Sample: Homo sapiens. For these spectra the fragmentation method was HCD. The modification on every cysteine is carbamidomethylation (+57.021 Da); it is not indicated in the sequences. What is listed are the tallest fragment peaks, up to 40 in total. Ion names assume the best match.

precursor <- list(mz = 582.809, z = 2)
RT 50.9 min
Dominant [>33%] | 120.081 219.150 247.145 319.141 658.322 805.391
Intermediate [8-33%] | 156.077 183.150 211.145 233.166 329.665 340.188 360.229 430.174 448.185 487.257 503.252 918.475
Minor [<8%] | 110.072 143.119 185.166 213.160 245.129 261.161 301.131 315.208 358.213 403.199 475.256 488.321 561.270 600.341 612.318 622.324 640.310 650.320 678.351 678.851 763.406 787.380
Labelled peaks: 156.077 y1, 319.141 y2, 448.185 y3, 561.270 y4, 658.322 y5, 329.665 y5++, 805.391 y6, 403.199 y6++, 918.475 y7, 247.145 b2, 360.229 b3, 301.131 y2-H2O, 430.174 y3-H2O, 640.310 y5-H2O, 787.380 y6-H2O, 219.150 a2, 183.150 internal PI-CO, 185.166 internal VI-CO, 211.145 internal PI, 213.160 internal VI, 233.166 internal IF-CO, 245.129 internal FP, 261.161 internal IF, 340.188 internal PIE, 358.213 internal IFP, 487.257 internal FPIE, 503.252 internal PIEY, 110.072 imm. H, 120.081 imm. F
Top hit: FVIFPIEYH, confident, 99%
Modifications: none | Explained intensity: 93% | Backbone bonds with an ion: 7 of 8 | Source protein: Ribonucleoside-diphosphate reductase subunit M2 (RRM2, P31350) | Location: 80-88 | Neutral mass: 1163.603 Da | Order not fixed by the main ion series: F1-V2